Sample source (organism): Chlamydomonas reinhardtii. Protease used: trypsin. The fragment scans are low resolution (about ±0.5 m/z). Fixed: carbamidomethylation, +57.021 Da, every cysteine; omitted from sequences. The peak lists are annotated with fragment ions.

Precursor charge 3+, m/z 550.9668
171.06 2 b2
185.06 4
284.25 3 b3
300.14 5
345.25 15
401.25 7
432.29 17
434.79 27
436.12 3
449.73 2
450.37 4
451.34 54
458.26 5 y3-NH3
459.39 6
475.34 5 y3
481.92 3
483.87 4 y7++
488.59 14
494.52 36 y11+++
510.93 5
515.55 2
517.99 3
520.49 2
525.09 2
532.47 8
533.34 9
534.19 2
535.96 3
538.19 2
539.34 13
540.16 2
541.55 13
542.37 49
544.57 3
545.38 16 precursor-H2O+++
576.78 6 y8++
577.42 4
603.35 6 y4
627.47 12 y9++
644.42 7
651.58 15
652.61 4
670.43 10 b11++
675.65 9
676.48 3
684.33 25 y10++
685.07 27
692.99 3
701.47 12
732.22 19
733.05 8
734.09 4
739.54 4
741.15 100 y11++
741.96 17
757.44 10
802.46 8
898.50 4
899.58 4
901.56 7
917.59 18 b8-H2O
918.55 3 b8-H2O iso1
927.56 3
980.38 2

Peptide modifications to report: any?
Modifications to report: none.

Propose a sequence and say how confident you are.
GILNTWHIIQYHR - 99%

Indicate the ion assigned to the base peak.
The signal at m/z 741.15 is annotated y11++: the last 11 residues (LNTWHIIQYHR), charge 2+.

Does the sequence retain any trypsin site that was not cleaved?
No site was missed.

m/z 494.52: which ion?
The peak at m/z 494.52 is the ion y11+++, which here means the last 11 residues (LNTWHIIQYHR), charge 3+.

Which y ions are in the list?
y3, y4, y7, y8, y9, y10 and y11.